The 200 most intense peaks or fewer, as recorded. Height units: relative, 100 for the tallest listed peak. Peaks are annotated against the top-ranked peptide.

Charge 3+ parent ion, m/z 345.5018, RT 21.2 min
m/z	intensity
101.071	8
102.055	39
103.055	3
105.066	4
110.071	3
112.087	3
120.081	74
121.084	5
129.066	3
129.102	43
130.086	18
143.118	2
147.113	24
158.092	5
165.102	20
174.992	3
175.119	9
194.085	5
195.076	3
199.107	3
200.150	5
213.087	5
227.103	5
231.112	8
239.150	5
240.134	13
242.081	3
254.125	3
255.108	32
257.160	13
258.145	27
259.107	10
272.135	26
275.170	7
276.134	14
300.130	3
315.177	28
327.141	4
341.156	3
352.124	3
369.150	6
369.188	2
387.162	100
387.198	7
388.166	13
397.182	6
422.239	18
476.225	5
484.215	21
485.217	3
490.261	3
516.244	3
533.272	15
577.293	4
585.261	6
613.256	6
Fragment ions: y1 = 147.11 | y2 = 275.17 | y3 = 422.24 | b2 = 272.14 | b3 = 387.16 | b3++ = 194.09 | b4 = 484.22 | b5 = 613.26 | y1-H2O = 129.10 | y1-NH3 = 130.09 | y2-H2O = 257.16 | y2-NH3 = 258.15 | y4-H2O = 533.27 | b2-H2O = 254.13 | b2-NH3 = 255.11 | b3-H2O = 369.15 | a5 = 585.26 | internal PE-CO = 199.11 | internal DP = 213.09 | internal PE = 227.10 | internal FQ = 276.13 | internal RDP = 369.19 | immonium Q = 101.07 | immonium E = 102.06 | immonium R-NH3 = 112.09 | immonium F = 120.08 | immonium F iso1 = 121.08 | b3 iso1 = 388.17 | b4 iso1 = 485.22
ID: DRDPEFQK, 99%
Formula: C44H67N13O16 | Monoisotopic mass: 1033.4829 Da | Precursor error: +0.7 ppm | Backbone bonds with an ion: 6 of 7 | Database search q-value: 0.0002 | Source protein: Ferrochelatase (hemH, Q31S00) | Species: Synechococcus elongatus | Neutral mass: 1033.484 Da

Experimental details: Sample species: Synechococcus elongatus PCC 7942 = FACHB-805. Conditions of this sample: strain: PCC 7942; material: isolated thylakoid membranes; genotype: wild type; medium: BG11; treatment: growth light (40 µmol photons m-2 s-1); time: 14 days. Enzymatic digestion was performed using trypsin. The mass spectrometer was Q Exactive.